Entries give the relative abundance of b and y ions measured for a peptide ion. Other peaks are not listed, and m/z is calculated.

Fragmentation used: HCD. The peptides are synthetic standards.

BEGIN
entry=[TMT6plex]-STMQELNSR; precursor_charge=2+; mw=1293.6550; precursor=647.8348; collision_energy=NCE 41
# m/z,Relative intensity (%),Annotation
806.392,100,b5
549.290,66,b3
677.349,66,b4
175.119,57,y1
489.278,48,y4
418.250,38,b2
317.202,31,b1
978.467,20,y8
262.151,19,y2
919.476,19,b6
877.420,18,y7
746.379,14,y6
376.194,12,y3
618.321,12,y5
1033.519,10,b7
END

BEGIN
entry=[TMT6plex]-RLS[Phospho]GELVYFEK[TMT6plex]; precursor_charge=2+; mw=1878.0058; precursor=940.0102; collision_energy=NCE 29
# m/z,Relative intensity (%),Annotation
376.276,100,y1
1213.667,73,y8
815.450,61,y4
386.271,51,b1
652.387,48,y3
1027.603,33,y6
505.318,23,y2
914.518,23,y5
852.418,20,b5
1064.570,20,b7
499.355,18,b2
965.502,8,b6
END

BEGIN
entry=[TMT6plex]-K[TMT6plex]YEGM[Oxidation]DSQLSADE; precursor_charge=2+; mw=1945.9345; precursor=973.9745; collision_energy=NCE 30
# m/z,Relative intensity (%),Annotation
707.358,100,b8^2
763.900,99,b9^2
599.813,68,b6^2
807.416,62,b10^2
900.448,57,b12^2
263.087,29,y2
842.934,23,b11^2
587.428,20,b1
879.534,20,b3
643.329,16,b7^2
534.241,12,y5
1198.618,9,b6
421.157,8,y4
148.060,7,y1
334.124,6,y3
749.331,6,y7
1285.650,5,b7
936.555,4,b4
1413.708,4,b8
1083.591,3,b5
END

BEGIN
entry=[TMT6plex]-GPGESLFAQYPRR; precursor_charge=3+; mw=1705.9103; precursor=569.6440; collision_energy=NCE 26
# m/z,Relative intensity (%),Annotation
570.308,100,b4
766.907,2,b12^2
175.119,1,y1
770.425,1,b6
END

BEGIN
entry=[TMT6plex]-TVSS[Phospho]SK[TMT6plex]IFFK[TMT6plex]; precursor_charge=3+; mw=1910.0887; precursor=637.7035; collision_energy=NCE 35
# m/z,Relative intensity (%),Annotation
614.397,100,y6^2
376.276,72,y1
670.413,47,y3
331.218,36,b1
783.497,33,y4
523.344,31,y2
430.286,25,b2
564.807,22,b6^2
621.349,16,b7^2
570.881,15,y5^2
517.318,13,b3
END

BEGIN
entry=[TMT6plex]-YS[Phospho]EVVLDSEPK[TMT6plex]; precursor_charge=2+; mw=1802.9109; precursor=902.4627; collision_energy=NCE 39
# m/z,Relative intensity (%),Annotation
473.328,100,y2
393.234,25,b1
376.276,21,y1
689.403,21,y4
804.430,8,y5
917.514,6,y6
602.371,4,y3
1016.583,4,y7
788.343,3,b4
689.274,2,b3
887.411,2,b5
END

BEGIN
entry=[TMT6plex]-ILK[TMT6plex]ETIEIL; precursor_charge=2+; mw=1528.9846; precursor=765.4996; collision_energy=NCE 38
# m/z,Relative intensity (%),Annotation
643.410,100,b7^2
522.347,33,b5^2
578.889,25,b6^2
699.952,19,b8^2
471.823,13,b4^2
343.254,9,b1
456.338,4,b2
1187.745,3,y8
245.186,2,y2
1043.687,2,b5
1074.661,2,y7
1285.813,2,b7
132.102,1,y1
942.639,1,b4
1156.771,1,b6
END

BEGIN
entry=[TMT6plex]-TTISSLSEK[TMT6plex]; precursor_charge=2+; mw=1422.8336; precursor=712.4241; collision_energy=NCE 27
# m/z,Relative intensity (%),Annotation
879.498,100,y6
376.276,95,y1
331.218,72,b1
545.350,66,b3
592.350,58,y3
1048.572,48,b8
432.266,47,b2
632.382,42,b4
1093.630,42,y8
705.434,38,y4
832.498,34,b6
719.414,26,b5
992.583,26,y7
505.318,19,y2
919.530,11,b7
END

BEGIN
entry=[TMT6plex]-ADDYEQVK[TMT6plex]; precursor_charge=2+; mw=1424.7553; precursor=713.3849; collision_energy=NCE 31
# m/z,Relative intensity (%),Annotation
531.261,100,b3
895.509,82,y5
376.276,72,y1
1010.536,62,y6
416.234,50,b2
1050.494,40,b7
823.367,36,b5
603.403,35,y3
951.426,26,b6
694.325,14,b4
301.207,13,b1
475.344,13,y2
1125.562,11,y7
END

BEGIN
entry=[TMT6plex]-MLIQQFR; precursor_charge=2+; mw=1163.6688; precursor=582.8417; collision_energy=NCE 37
# m/z,Relative intensity (%),Annotation
175.119,100,y1
474.295,99,b2
587.379,89,b3
715.437,62,b4
361.211,57,b1
804.473,44,y6
843.496,35,b5
691.389,26,y5
578.305,20,y4
322.187,12,y2
450.246,8,y3
END

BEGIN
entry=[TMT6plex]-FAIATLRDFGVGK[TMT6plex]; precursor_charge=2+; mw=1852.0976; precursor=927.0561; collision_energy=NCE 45
# m/z,Relative intensity (%),Annotation
448.276,100,b2
377.239,73,b1
561.360,52,b3
632.397,36,b4
433.297,26,y2
733.445,24,b5
376.276,20,y1
736.456,15,y5
589.387,11,y4
532.366,7,y3
846.529,7,b6
851.482,6,y6
1117.657,5,b8
1477.836,4,b12
559.332,2,b8^2
1002.630,2,b7
1007.584,2,y7
1221.715,2,y9
1292.752,2,y10
1321.747,2,b10
END